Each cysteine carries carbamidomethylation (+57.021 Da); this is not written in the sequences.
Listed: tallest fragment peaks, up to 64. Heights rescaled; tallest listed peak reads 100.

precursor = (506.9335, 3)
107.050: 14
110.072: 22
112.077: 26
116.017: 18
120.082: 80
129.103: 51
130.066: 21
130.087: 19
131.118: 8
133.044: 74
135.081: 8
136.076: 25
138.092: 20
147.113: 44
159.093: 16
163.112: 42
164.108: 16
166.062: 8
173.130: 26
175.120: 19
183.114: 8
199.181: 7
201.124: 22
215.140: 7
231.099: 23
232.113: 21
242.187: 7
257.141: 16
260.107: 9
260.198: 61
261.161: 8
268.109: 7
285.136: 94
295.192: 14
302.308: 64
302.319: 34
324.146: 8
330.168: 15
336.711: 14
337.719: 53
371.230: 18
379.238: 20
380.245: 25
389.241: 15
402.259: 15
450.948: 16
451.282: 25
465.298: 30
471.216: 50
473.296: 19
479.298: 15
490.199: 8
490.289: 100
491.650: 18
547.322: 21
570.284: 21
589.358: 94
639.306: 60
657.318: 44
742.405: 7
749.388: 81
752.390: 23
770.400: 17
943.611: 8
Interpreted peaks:
imm(H) 110.072
imm(F) 120.082
y1-H2O 129.103
y1-NH3 130.087
imm(C(cam)) 133.044
y1 147.113
imm(W) 159.093
internal SL-CO 173.130
internal SL-H2O 183.114
internal SL 201.124
internal TE 231.099
internal CV-CO 232.113
y2-H2O 242.187
a2 257.141
internal CV 260.107
y2 260.198
b2 285.136
internal HW 324.146
internal VTE 330.168
y3-H2O 371.230
y3 389.241
b3 471.216
internal CVTE 490.199
y4 490.289
b4 570.284
y5 589.358
b5-H2O 639.306
b5 657.318
a6 742.405
y6 749.388
b6-H2O 752.390
b6 770.400
Match: FHWVSLCVTELK [confident, 99%]
Molecular formula: C71H107N17O18S
Calculated mass: 1517.7701 Da
Error: +5.7 ppm
Cleavages seen: 10 of 11
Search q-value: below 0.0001
From protein: Rho guanine nucleotide exchange factor 37 (ARHGEF37, F1MJ96)
Residues: 276-287
Protein's organism: Bos taurus
Order taken from the database: F1-H2

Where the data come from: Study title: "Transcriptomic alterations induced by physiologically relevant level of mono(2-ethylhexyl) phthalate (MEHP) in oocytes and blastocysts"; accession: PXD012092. The biological material was derived from Bos taurus. The sample: material: in vitro matured oocytes (pool of 200). Digestion of the proteins employed trypsin. Source instrument: Q Exactive.